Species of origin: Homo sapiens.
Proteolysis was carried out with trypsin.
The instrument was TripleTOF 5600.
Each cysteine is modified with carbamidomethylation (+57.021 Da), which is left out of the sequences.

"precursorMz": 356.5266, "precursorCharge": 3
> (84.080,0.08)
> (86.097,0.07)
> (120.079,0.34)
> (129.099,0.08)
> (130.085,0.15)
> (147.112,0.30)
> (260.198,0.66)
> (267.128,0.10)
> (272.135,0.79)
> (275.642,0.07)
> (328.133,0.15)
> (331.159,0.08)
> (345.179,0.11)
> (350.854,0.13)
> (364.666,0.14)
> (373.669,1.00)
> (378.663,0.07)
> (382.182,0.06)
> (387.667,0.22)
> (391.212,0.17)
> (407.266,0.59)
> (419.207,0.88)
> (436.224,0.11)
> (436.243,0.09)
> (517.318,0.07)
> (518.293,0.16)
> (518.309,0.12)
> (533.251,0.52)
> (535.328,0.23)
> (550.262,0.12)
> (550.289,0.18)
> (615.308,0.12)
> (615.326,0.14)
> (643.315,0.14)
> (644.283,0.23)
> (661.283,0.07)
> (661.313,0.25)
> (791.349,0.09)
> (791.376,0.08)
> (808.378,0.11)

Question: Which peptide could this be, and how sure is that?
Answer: {"RDFNQFIK": "secure, 99%"}

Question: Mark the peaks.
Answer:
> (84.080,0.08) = unknown
> (86.097,0.07) = L/I immonium
> (120.079,0.34) = F immonium
> (129.099,0.08) = unknown
> (130.085,0.15) = y_1-NH3
> (147.112,0.30) = y_1
> (260.198,0.66) = y_2
> (267.128,0.10) = b_4^2
> (272.135,0.79) = b_2
> (275.642,0.07) = unknown
> (328.133,0.15) = unknown
> (331.159,0.08) = b_5^2
> (345.179,0.11) = unknown
> (350.854,0.13) = precursor-NH3^3
> (364.666,0.14) = unknown
> (373.669,1.00) = unknown
> (378.663,0.07) = unknown
> (382.182,0.06) = unknown
> (387.667,0.22) = unknown
> (391.212,0.17) = a_3
> (407.266,0.59) = y_3
> (419.207,0.88) = b_3
> (436.224,0.11) = unknown
> (436.243,0.09) = unknown
> (517.318,0.07) = y_4-H2O
> (518.293,0.16) = y_4-NH3
> (518.309,0.12) = unknown
> (533.251,0.52) = b_4
> (535.328,0.23) = y_4
> (550.262,0.12) = unknown
> (550.289,0.18) = unknown
> (615.308,0.12) = unknown
> (615.326,0.14) = unknown
> (643.315,0.14) = unknown
> (644.283,0.23) = b_5-NH3
> (661.283,0.07) = unknown
> (661.313,0.25) = b_5
> (791.349,0.09) = b_6-NH3
> (791.376,0.08) = unknown
> (808.378,0.11) = b_6

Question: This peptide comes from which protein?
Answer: SWI/SNF-related matrix-associated actin-dependent regulator of chromatin subfamily A member 5 (SMARCA5, O60264), residues 848 to 855; it is shared, with other genes numbering 1.

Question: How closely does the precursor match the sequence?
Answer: The calculated value is m/z 356.5259, and the resulting error is +1.9 ppm.